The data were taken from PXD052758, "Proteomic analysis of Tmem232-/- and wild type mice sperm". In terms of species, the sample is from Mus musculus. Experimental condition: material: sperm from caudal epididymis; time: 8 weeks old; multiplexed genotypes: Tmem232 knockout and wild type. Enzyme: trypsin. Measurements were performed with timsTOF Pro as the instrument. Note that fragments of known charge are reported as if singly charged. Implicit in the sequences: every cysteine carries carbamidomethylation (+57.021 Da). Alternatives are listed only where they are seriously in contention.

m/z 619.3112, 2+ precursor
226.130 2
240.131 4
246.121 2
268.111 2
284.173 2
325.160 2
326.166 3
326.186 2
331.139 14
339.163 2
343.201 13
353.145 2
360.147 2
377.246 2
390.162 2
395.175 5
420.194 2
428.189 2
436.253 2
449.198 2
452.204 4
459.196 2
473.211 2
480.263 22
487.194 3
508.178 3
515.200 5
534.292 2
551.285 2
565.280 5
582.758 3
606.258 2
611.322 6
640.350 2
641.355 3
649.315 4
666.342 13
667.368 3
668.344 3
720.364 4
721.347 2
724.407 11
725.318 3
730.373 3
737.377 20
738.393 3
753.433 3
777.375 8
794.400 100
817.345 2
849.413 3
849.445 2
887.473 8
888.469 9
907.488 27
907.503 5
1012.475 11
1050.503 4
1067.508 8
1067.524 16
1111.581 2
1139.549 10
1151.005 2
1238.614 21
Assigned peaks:
  343.201 y3
  480.263 y4
  666.342 y5
  737.377 y6
  794.400 y7
  907.488 y8
  1067.524 y9
  331.139 b3
  326.186 y3-NH3
  649.315 y5-NH3
  325.160 y5-NH3²⁺
  777.375 y7-NH3
  452.204 int GAWH
Possible sequences:
  VACIGAWHPAR [confident]
Calculated mass: 1236.6186 Da
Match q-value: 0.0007
Residues whose order the peaks leave open: V1-A2, P9-R11